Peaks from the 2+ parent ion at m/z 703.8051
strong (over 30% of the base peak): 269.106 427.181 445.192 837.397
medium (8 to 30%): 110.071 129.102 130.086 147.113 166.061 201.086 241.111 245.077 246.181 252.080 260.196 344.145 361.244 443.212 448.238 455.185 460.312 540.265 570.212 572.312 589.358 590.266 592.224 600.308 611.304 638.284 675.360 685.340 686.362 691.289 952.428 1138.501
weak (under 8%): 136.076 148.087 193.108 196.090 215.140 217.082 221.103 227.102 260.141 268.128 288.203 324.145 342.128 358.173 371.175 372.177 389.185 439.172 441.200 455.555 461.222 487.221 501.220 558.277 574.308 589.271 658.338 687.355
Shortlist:
1. MHWDPEYSDVK | confident, 99%
Molecular formula: C63H87N15O20S; Calculated mass: 1405.5973 Da; Backbone bonds with an ion: 8 of 10; Observed mass: 1405.596 Da
Labelled peaks: 147.113 y1 | 246.181 y2 | 448.238 y4 | 611.304 y5 | 837.397 y7 | 952.428 y8 | 1138.501 y9 | 638.284 y10++ | 269.106 b2 | 455.185 b3 | 570.212 b4 | 129.102 y1-H2O | 130.086 y1-NH3 | 241.111 a2 | 342.128 int(DPE) | 439.172 int(HWD) | 592.224 int(PEYSD) | 691.289 int(PEYSDV) | 110.071 immonium H | 136.076 immonium Y

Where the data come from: organism=Homo sapiens. Note that fragmentation was by HCD.